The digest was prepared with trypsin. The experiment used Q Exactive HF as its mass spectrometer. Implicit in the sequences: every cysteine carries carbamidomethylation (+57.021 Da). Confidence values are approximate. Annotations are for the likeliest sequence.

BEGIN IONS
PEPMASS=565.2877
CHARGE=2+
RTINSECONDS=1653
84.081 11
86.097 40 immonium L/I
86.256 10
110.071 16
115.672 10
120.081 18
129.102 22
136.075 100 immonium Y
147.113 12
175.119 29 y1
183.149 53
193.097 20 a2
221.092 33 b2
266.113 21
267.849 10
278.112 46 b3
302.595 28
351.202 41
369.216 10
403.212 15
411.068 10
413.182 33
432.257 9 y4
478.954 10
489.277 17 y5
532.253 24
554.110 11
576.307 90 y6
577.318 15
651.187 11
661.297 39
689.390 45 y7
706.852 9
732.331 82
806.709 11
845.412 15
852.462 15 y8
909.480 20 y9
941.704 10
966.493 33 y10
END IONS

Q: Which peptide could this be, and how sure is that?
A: YGGYISGSAVR
ID confidence: 0.99